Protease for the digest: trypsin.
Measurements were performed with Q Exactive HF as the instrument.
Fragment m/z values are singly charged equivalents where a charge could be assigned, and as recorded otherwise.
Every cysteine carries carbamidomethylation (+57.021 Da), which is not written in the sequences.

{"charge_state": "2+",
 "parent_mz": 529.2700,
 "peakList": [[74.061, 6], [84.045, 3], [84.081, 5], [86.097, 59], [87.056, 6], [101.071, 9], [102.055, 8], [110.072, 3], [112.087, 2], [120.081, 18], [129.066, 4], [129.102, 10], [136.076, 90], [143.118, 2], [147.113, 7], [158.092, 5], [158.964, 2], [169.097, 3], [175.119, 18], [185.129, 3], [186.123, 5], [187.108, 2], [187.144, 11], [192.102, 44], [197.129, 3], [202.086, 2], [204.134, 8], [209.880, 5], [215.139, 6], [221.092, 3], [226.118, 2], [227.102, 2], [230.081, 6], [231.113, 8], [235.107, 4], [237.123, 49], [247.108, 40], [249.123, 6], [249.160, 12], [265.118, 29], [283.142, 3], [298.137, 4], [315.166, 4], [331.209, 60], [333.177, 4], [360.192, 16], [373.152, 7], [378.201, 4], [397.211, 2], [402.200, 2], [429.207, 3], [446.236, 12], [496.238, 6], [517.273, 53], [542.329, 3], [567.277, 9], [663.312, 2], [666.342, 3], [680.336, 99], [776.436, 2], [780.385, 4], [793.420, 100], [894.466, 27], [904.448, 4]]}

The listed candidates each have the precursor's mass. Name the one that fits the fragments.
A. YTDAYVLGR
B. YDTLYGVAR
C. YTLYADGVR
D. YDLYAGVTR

YTLYADGVR, choice C. Per candidate, the matched b and y ions number 5 for A, 2 for B, 10 for C and 2 for D.

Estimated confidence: confident
Peak assignments:
m/z 74.061: T immonium
m/z 86.097: L/I immonium
m/z 112.087: R-17 immonium
m/z 136.076: Y immonium
m/z 158.092: y1-17
m/z 175.119: y1
m/z 187.144: int TL-28
m/z 197.129: int TL-18
m/z 215.139: int TL
m/z 235.107: int YA
m/z 237.123: a2
m/z 247.108: b2-18
m/z 265.118: b2
m/z 331.209: y3
m/z 360.192: b3-18
m/z 378.201: b3
m/z 397.211: y7^2+
m/z 429.207: y4-17
m/z 446.236: y4
m/z 517.273: y5
m/z 663.312: y6-17
m/z 680.336: y6
m/z 793.420: y7
m/z 894.466: y8